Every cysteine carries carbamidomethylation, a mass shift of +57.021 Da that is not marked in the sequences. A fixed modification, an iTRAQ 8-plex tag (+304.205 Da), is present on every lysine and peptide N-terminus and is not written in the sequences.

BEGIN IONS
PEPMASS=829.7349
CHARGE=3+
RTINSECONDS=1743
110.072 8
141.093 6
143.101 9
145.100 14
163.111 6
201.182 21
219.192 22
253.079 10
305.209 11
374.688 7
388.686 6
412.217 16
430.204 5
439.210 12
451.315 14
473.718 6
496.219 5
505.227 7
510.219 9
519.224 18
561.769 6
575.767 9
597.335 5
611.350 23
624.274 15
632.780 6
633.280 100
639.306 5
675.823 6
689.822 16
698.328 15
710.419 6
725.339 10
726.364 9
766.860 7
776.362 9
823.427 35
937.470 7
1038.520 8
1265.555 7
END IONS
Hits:
#1 SCSHTCLDLATNPDCK: 0.99
PTMs: only the fixed ones
Precursor error: +0.6 ppm
Share of listed intensity explained: 66%
Backbone bonds with an ion: 12 of 15
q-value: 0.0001
Protein match: Hemocytin (C7M84_019117, A0A3R7QC43)
Taxon: Penaeus vannamei
Cleavage: one end was not made by the enzyme
Order taken from the database: S1-S3, P13-D14
Peak assignments: 633.28 (b8²⁺); 823.43 (y4); 611.35 (y2); 519.22 (b6²⁺); 689.82 (b9²⁺); 412.22 (y4²⁺); 624.27 (b8-H2O²⁺); 451.32 (y1); 439.21 (b5²⁺); 725.34 (b10²⁺); 575.77 (b7²⁺); 510.22 (b6-H2O²⁺); 776.36 (b4); 110.07 (imm. H); 1038.52 (y6); 766.86 (b11-H2O²⁺); 1265.56 (b8); 937.47 (y5); 388.69 (b4²⁺); 430.20 (b5-H2O²⁺); 639.31 (b3)

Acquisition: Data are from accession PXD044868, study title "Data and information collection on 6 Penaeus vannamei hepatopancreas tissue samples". Organism: Penaeus vannamei. Sample conditions: material: hepatopancreas; treatment: white spot syndrome virus infection; time: 12 h post infection. Proteins were subjected to digestion with trypsin. Spectra from Q Exactive HF.